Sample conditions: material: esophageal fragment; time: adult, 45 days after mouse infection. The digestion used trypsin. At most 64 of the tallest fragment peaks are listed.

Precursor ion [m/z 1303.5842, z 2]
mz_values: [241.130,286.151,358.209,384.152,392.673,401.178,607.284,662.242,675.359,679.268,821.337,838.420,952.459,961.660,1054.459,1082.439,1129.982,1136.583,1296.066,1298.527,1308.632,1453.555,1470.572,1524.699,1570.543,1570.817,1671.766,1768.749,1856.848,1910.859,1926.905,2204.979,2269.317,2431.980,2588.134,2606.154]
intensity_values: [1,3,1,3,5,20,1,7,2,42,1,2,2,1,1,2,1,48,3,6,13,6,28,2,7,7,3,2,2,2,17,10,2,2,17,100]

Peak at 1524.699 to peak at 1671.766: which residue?
With a residue mass of 147.068, phenylalanine (F) matches the gap of 147.067.

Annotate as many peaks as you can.
mz,ion
675.359,y6
838.420,y7 +Y
952.459,y8 +N
1136.583,y10 +AL
1308.632,y12 +GD
1524.699,y14 +SE
1671.766,y15 +F
1856.848,y17 +AN
286.151,b2 +RE
401.178,b3 +D
679.268,b5 +YD
821.337,b7 +AA
1082.439,b9 +NF
1298.527,b11 +SE
1470.572,b13 +GD
1768.749,b16 +ALN
358.209,y3-NH3
1910.859,y18-NH3
384.152,b3-NH3
662.242,b5-NH3
1453.555,b13-NH3
1054.459,a9
2606.154,prec

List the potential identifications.
1. REDYDAANFSEGDALNYGGWLSR - near certain

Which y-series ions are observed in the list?
y6, y7, y8, y10, y12, y14, y15 and y17.

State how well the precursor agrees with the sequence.
The computed m/z is 1303.5808; the error is therefore +2.6 ppm.

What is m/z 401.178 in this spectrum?
The peak at m/z 401.178 is b3: the first 3 residues (RED), charge 1+.